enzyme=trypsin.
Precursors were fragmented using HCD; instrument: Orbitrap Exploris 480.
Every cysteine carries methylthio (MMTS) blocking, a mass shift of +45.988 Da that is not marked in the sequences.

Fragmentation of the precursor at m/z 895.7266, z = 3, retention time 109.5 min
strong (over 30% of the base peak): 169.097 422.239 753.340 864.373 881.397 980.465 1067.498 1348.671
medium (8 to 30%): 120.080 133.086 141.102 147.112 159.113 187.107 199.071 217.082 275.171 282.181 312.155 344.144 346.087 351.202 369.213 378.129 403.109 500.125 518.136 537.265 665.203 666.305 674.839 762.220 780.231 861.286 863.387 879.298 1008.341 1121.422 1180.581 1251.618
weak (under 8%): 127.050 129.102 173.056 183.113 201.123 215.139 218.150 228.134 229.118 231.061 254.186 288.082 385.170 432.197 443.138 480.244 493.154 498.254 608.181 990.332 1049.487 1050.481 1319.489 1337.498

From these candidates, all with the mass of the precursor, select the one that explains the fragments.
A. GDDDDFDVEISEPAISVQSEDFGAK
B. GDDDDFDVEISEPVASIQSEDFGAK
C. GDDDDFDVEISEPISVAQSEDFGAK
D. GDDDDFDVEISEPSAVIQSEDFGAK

Answer: A (GDDDDFDVEISEPAISVQSEDFGAK). Matched fragment ions of the b and y series: 24 for A, 21 for B, 21 for C and 21 for D.

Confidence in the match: 99%
Annotation:
  120.080 imm F
  129.102 y1-H2O
  141.102 int(PA-CO)
  147.112 y1
  159.113 int(SV-CO)
  169.097 int(PA)
  173.056 b2
  187.107 int(SV)
  199.071 int(SE-H2O)
  201.123 y2-NH3
  217.082 int(SE)
  218.150 y2
  228.134 int(VQ)
  229.118 int(VE)
  231.061 int(DD)
  275.171 y3
  282.181 int(PAI)
  288.082 b3
  344.144 int(DVE)
  346.087 int(DDD)
  369.213 int(PAIS)
  378.129 int(DDF)
  385.170 int(SEPA)
  403.109 b4
  422.239 y4
  432.197 y8-H2O 2+
  493.154 int(DDDF)
  500.125 b5-H2O
  518.136 b5
  537.265 y5
  665.203 b6
  666.305 y6
  674.839 y13 2+
  753.340 y7
  762.220 b7-H2O
  780.231 b7
  861.286 b8-H2O
  863.387 y8-H2O
  864.373 y8-NH3
  879.298 b8
  881.397 y8
  980.465 y9
  990.332 b9-H2O
  1008.341 b9
  1049.487 y10-H2O
  1050.481 y10-NH3
  1067.498 y10
  1121.422 b10
  1180.581 y11
  1251.618 y12
  1319.489 b12-H2O
  1337.498 b12
  1348.671 y13